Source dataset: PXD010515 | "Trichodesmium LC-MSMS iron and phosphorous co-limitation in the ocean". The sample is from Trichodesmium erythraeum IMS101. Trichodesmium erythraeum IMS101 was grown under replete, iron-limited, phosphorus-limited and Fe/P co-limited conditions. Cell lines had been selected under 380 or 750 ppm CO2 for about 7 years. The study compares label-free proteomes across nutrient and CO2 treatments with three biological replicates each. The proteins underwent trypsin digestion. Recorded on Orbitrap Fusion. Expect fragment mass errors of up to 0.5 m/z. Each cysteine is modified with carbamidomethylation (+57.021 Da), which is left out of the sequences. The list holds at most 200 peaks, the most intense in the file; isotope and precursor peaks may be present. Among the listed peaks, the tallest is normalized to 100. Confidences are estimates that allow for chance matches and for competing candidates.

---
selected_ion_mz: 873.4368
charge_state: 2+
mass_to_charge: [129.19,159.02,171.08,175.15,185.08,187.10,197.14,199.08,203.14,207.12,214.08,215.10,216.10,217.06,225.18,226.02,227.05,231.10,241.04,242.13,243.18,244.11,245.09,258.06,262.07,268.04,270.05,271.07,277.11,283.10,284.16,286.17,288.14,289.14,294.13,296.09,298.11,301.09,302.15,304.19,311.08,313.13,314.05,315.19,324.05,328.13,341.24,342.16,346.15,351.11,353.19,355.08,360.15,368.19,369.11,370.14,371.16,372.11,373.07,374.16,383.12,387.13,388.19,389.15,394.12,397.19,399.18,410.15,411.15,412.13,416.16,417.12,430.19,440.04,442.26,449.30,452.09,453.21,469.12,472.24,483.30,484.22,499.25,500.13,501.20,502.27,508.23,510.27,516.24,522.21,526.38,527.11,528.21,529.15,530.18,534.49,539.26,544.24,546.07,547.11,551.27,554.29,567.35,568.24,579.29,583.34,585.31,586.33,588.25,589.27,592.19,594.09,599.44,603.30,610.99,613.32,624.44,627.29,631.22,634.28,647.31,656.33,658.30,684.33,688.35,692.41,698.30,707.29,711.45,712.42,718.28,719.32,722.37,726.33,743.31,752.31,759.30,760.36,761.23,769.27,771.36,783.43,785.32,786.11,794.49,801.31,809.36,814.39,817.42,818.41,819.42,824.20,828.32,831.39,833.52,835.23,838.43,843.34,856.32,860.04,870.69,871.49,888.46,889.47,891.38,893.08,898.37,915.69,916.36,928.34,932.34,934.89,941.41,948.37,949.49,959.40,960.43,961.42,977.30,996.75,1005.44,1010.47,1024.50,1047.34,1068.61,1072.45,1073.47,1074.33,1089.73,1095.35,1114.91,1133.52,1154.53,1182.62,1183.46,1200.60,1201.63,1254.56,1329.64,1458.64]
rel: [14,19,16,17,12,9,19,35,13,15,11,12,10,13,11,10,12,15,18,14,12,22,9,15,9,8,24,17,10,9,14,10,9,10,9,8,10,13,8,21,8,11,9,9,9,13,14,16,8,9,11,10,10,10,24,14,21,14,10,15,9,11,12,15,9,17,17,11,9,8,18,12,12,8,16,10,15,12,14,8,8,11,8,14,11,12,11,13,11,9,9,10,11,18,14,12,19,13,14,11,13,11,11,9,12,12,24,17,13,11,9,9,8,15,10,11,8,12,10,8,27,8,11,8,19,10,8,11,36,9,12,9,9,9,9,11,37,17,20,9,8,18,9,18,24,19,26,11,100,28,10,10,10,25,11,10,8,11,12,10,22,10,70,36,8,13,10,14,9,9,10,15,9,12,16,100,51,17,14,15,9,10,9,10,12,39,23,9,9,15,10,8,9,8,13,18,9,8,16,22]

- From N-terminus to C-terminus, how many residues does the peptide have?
  15 residues in total.

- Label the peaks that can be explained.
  [(175.15, "y1 +R"), (388.19, "y3 +NV"), (516.24, "y4 +Q"), (647.31, "y5 +M"), (760.36, "y6 +L"), (817.42, "y7 +G"), (888.46, "y8 +A"), (959.40, "y9 +A"), (1072.45, "y10 +I"), (1200.60, "y11 +Q"), (1329.64, "y12 +E"), (1458.64, "y13 +E"), (288.14, "b2 +WT"), (417.12, "b3 +E"), (371.16, "y3-NH3"), (499.25, "y4-NH3"), (270.05, "b2-H2O"), (528.21, "b4-H2O"), (769.27, "b6-H2O"), (389.15, "a3"), (759.30, "a6"), (818.41, "y7 13C"), (889.47, "y8 13C"), (960.43, "y9 13C"), (1073.47, "y10 13C"), (1201.63, "y11 13C")]

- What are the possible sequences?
  WTEEQIAAGLMQNVR (98%)

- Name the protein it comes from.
  Glutamate--cysteine ligase, putative (Tery_0242, Q119U6), residues 189 to 203.

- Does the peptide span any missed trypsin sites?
  Zero.